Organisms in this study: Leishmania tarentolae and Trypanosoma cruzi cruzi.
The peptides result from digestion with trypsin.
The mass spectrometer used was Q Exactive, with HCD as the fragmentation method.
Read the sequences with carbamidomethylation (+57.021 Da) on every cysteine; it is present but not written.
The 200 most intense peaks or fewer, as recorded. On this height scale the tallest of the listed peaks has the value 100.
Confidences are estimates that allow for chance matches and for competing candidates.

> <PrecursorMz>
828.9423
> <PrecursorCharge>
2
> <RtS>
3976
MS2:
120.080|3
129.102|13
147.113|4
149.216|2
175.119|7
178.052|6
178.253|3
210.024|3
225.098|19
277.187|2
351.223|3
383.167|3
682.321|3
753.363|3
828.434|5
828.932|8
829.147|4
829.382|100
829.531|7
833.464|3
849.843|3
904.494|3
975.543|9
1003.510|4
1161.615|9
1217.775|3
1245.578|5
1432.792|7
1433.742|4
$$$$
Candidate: SHGTLWAATQVTKEK
Certainty: 0.99
Elemental formula: C73H117N21O23
Calculated mass: 1655.8631 Da
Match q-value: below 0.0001
Protein: Uncharacterized protein (LtaPh_3215351, A0A640KQ23)
Position in protein: 21-35
Taxon: Leishmania tarentolae
Observed mass: 1655.870 Da
Residues the ladder does not order: S1-H2, G3-T4, T9-E14
Ion assignments: y(1)-H2O = 129.102 | y(1) = 147.113 | b(2) = 225.098 | b(4) = 383.167 | b(6) = 682.321 | b(7) = 753.363 | p 2+ = 828.932 | y(7) = 833.464 | y(8) = 904.494 | y(9) = 975.543 | y(10) = 1161.615 | y(13) = 1432.792